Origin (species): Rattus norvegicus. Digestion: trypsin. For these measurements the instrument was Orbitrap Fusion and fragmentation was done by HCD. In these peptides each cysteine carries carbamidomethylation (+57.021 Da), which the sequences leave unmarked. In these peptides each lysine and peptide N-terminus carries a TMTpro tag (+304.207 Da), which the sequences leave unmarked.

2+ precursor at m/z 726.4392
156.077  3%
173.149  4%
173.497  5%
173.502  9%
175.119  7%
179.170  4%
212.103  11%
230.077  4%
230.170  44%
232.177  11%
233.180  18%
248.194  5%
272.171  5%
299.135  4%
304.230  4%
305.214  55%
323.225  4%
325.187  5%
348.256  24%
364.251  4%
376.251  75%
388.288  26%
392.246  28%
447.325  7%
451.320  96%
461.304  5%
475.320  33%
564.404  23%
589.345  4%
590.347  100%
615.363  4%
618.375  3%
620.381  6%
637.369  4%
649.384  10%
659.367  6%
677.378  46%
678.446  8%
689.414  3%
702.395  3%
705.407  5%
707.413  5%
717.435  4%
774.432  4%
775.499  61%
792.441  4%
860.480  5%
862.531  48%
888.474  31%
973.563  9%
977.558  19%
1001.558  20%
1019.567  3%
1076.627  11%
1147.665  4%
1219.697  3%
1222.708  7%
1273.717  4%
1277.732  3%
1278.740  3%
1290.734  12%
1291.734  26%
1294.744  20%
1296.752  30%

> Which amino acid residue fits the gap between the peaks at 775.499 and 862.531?
A gap of 87.032 fits serine (S), residue mass 87.032.

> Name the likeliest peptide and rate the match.
AVDSPNIK
Assignment confidence: 99%

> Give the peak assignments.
{"internal PN": 212.103, "internal SPN": 299.135, "cleaved tag": 305.214, "internal PNI": 325.187, "a1": 348.256, "b1": 376.251, "a2": 447.325, "y1": 451.320, "b2": 475.320, "y2": 564.404, "b3": 590.347, "a4": 649.384, "b4-H2O": 659.367, "b4": 677.378, "y3": 678.446, "precursor-H2O 2+": 717.435, "b5": 774.432, "y4": 775.499, "a6": 860.480, "y5": 862.531, "b6": 888.474, "a7": 973.563, "y6": 977.558, "b7": 1001.558, "y7": 1076.627}